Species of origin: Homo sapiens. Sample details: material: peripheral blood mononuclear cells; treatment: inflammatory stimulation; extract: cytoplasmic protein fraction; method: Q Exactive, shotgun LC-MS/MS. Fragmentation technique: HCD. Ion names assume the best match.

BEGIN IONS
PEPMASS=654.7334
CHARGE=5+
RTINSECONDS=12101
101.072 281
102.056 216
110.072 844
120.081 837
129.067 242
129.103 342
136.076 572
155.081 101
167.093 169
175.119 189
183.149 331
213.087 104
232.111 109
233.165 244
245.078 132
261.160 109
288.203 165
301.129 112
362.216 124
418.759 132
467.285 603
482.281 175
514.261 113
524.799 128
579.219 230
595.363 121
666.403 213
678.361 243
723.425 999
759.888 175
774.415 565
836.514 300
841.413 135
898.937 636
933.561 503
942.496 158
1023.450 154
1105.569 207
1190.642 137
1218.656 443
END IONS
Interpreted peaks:
- 482.281: y4
- 595.363: y5
- 666.403: y6
- 723.425: y7
- 362.216: y7^2+
- 836.514: y8
- 418.759: y8^2+
- 933.561: y9
- 467.285: y9^2+
- 524.799: y10^2+
- 261.160: b2
- 774.415: b6
- 942.496: b8
- 1105.569: b9
- 1218.656: b10
- 678.361: b11^2+
- 759.888: b12^2+
- 841.413: b13^2+
- 898.937: b14^2+
- 233.165: a2
- 101.072: internal AG-CO
- 129.067: internal AG
- 213.087: internal DP
- 245.078: internal ED
- 301.129: internal HY
- 514.261: internal LRED
- 579.219: internal HYYD
- 102.056: imm(E)
- 110.072: imm(H)
- 120.081: imm(F)
- 136.076: imm(Y)
What it could be:
#1 FILREDPAYLHYYDPAGAEDPLGAIHLRG	99%
Modified residues: none; Elemental formula: C151H221N39O43; Calculated monoisotopic mass: 3268.6305 Da; Precursor error: +0.0 ppm; Organism: Homo sapiens; Neutral mass: 3268.631 Da; Residues whose order the peaks leave open: F1-I2, L3-D6, P7-A8, P15-E19, H26-G29